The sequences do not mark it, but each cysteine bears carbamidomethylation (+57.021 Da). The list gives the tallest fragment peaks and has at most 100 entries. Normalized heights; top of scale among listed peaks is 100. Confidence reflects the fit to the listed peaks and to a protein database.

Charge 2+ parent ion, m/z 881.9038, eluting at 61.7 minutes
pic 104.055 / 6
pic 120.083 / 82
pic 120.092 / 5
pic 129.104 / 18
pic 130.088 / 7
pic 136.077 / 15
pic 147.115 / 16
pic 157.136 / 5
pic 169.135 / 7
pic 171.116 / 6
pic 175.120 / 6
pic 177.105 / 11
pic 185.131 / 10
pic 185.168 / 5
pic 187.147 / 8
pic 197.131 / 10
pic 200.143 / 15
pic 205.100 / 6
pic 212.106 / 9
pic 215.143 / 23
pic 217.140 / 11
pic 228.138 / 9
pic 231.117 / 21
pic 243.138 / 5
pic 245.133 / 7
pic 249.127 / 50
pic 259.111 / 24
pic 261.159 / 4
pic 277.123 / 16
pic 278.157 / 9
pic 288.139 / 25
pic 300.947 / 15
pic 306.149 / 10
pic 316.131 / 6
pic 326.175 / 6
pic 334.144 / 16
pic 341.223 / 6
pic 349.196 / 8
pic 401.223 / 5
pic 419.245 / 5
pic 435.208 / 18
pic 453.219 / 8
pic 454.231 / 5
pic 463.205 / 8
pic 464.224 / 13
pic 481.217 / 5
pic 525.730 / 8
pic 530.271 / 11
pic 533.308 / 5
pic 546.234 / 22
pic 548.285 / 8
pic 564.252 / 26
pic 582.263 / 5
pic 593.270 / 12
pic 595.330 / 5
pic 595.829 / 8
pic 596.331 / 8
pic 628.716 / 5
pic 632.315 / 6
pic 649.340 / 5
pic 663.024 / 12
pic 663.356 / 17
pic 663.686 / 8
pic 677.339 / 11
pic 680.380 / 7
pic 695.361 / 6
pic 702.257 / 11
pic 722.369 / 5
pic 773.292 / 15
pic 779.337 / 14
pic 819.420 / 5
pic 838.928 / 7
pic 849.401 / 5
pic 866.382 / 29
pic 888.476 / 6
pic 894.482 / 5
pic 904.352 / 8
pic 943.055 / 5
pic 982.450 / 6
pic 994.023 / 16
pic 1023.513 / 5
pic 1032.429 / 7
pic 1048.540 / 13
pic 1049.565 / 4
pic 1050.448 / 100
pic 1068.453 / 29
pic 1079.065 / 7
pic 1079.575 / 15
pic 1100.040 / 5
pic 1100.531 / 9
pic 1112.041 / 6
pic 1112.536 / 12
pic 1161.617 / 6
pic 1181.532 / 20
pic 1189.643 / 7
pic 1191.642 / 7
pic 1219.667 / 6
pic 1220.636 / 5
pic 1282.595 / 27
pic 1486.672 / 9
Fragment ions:
mz,ion
147.115,y1
278.157,y2
349.196,y3
464.224,y4
593.270,y5
866.382,y7
1068.453,y8
1181.532,y9
1282.595,y10
1486.672,y12
277.123,b2
334.144,b3
481.217,b4
582.263,b5
129.104,y1-H2O
130.088,y1-NH3
1050.448,y8-H2O
525.730,y8-H2O²⁺
259.111,b2-H2O
316.131,b3-H2O
463.205,b4-H2O
564.252,b5-H2O
677.339,b6-H2O
249.127,a2
306.149,a3
453.219,a4
177.105,internal-FG-CO
187.147,internal-TL-CO
197.131,internal-TL-H2O
205.100,internal-FG
215.143,internal-TL
104.055,imm M
120.083,imm F
Match: EFGFTLW(+15.99)SWEDAMK
Chance of being right: 99%
Mods: oxidation on W7; Calculated monoisotopic mass: 1761.7709 Da; Precursor error: +12.6 ppm; Intensity explained: 53%; Protein: NADH:ubiquinone reductase (non-electrogenic) (RAK27_12665, A0AAW9KBH1); Residues: 123-136; Species: Carnobacterium maltaromaticum; Order not shown by the fragments: E1-F2, S8-W9

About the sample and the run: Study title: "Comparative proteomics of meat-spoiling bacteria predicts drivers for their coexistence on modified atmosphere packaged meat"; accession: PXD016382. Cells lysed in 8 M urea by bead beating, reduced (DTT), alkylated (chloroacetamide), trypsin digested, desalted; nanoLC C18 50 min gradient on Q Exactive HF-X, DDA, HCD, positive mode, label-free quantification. Recorded for this sample: material: bacterial cells; medium: meat simulation medium; time: exponential growth phase. The protease used was trypsin. The peptide ions were fragmented by HCD; the mass spectrometer was Q Exactive HF-X.